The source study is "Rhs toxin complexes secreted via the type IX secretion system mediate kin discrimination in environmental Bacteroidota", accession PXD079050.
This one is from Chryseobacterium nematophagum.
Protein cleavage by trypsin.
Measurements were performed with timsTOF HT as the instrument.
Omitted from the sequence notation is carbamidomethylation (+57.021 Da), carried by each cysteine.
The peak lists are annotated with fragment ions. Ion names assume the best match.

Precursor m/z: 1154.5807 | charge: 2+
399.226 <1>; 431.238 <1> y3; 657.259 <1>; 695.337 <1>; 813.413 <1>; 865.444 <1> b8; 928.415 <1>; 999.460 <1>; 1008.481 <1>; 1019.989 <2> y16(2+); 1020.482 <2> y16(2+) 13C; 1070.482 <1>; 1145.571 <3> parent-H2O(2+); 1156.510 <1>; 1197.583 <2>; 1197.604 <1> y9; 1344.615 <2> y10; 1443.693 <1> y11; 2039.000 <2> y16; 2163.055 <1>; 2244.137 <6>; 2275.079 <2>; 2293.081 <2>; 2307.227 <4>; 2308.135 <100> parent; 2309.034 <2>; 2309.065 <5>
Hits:
1. VGLPTSFYVM(+15.99)PELYYTHFK	0.90
Chemical formula: C112H158N22O29S | Calculated monoisotopic mass: 2307.1286 Da | Precursor mass error: +7.9 ppm | Share of listed intensity explained: 76% | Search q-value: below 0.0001